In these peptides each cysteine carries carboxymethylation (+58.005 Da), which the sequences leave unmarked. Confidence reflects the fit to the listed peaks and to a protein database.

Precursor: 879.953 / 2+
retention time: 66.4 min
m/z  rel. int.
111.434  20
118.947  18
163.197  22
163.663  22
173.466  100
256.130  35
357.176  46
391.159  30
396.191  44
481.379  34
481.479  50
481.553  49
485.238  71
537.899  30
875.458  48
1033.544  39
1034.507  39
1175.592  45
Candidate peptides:
* (ac)-AAATGAVAASAASGQAEGKK	90%
Modified residues: acetylation on the N-terminus | Calculated monoisotopic mass: 1757.8908 Da | Share of listed intensity explained: 44% | Bond coverage: 6 of 19 | Protein: SAFB-like transcription modulator (SLTM, Q9NWH9) | Measured neutral mass: 1757.891 Da | Residues the ladder does not order: A1-A3, G5-A6, S10-A11, A12-K20
What each peak is:
256.13: b3
357.18: b4
396.19: b5-H2O
485.24: b6
875.46: y9
1033.54: y11
1175.59: y13

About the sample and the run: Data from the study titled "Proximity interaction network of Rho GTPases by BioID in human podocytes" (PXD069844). The material is from Homo sapiens. BioID proximity labelling in immortalized human podocytes with BirA-tagged RhoA, Rac1 and Cdc42 baits. Baits cover wild-type, nucleotide-free and constitutively active forms to map interactors of each nucleotide state. Conditions of this sample: material: immortalized podocytes, streptavidin pulldown; treatment: BioID bait Cdc42; genotype: wild type. Proteolysis was carried out with trypsin. The measurements were made on Orbitrap Fusion.